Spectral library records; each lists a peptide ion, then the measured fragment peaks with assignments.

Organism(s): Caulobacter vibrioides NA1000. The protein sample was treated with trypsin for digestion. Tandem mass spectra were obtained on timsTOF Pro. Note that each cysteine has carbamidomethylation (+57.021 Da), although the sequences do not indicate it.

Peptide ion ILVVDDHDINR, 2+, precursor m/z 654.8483
230.120 157
272.172 452
273.171 265
281.222 312
342.203 450
369.235 172
370.206 247
372.730 210
402.240 427 y_3
412.184 162
415.211 177
441.265 197
441.282 212
448.180 182
475.281 177
479.232 190
492.229 152 y_8++
499.180 337
517.271 667 y_4
534.743 255
569.300 150
623.723 145
656.831 182
696.363 152
702.393 192
770.346 929
816.498 185
824.373 157
869.416 417
870.388 270
873.432 177
884.385 999 y_7
957.449 255
968.478 155
968.517 147
983.451 717 y_8
985.447 177
1038.512 490
1082.529 912 y_9
1097.490 205
Estimated confidence: 99%

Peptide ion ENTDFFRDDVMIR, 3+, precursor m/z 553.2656
249.123 71
260.101 69
281.122 76
306.160 100
328.122 82
402.178 79
419.249 86 y_3
443.217 283
513.249 130
518.305 191 y_4
526.268 226 y_8++
526.770 275 y_8++ iso1
534.217 101
556.300 180
570.268 146
633.335 79 y_5
635.322 154
653.352 999
657.322 190 y_10++
657.826 360
673.263 145
680.323 134
728.817 110
734.365 69
735.369 77
737.340 146
748.379 82 y_6
784.385 459
787.389 91
1026.499 474
1028.491 152
1119.485 158
1155.538 546
1198.601 550 y_9
1360.646 241
1396.642 90 y_11-H2O
1414.670 546 y_11
1456.627 95
1474.674 342
1528.720 146 y_12
Estimated confidence: 90%

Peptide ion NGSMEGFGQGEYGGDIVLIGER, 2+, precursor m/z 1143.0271
361.180 83 y_3
372.132 20 b_4-H2O
390.140 11 b_4
474.264 46 y_4
519.187 32 b_5
587.345 56 y_5
686.407 12 y_6
723.286 12
780.294 11 b_8
799.494 17 y_7
837.334 16
851.403 11
968.367 13
972.560 12
1014.471 14
1028.561 10 y_10
1086.000 19 y_21++
1086.523 15
1093.505 10
1095.403 11
1134.031 46 precursor-H2O++
1145.531 14
1191.626 23 y_11
1378.683 14
1563.784 13
2268.028 71
2285.048 999
2289.099 34
Estimated confidence: 99%

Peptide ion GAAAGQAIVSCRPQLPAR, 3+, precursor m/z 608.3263
257.120 50
283.137 63
326.182 49 y_3-NH3
328.157 90 b_5
371.206 49
399.199 44
411.202 52
456.220 108 b_6
492.132 48
493.276 42
506.938 38
518.942 40
526.956 38
543.630 46
566.325 66
583.626 45
586.153 78
592.300 41
593.826 65
650.873 66
681.407 63 y_6
684.381 375 y_12++
812.432 87 y_15++
848.971 109
849.930 38
1014.222 46
1084.568 328 y_9
1171.302 155
1183.636 444 y_10
1216.334 147
1296.722 413 y_11
1368.759 363
1495.826 227 y_13
1534.812 179 y_14-H2O
1552.839 999 y_14
1623.875 425 y_15
1694.923 173 y_16
1782.810 130
1804.968 149
1822.956 83
Estimated confidence: 99%